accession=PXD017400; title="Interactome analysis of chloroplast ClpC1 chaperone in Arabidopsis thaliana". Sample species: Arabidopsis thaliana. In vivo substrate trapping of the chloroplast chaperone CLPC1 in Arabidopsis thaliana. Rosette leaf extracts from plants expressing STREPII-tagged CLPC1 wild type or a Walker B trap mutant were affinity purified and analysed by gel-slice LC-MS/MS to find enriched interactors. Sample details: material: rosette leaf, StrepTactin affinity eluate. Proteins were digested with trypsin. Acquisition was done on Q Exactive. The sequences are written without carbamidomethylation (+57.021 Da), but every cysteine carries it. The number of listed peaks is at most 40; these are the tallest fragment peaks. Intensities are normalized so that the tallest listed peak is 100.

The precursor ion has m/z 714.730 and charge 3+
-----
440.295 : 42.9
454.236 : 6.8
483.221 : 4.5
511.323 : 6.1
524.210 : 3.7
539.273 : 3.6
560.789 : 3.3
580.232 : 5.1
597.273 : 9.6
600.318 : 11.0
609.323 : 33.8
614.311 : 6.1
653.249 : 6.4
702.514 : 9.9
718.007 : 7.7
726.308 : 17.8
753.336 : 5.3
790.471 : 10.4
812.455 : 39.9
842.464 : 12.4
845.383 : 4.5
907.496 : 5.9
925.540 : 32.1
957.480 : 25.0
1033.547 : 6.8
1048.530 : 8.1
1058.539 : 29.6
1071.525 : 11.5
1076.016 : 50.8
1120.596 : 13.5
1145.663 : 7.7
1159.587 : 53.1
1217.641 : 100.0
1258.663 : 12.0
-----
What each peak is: y11 = 1217.641; b8 = 812.455; y11++ = 609.323; b9 = 925.540; y10 = 1120.596; y11-H2O++ = 600.318; y7 = 790.471; y9 = 1033.547; b6 = 614.311; y17++ = 907.496; y10++ = 560.789
Proposed peptide: KAEPSTVVLPSNESSDKLLK, 0.90
Modifications: none
Molecular formula: C93H160N24O33
Calculated mass: 2141.1580 Da
Explained intensity: 43%
Cleavages seen: 7 of 19
Observed mass: 2141.168 Da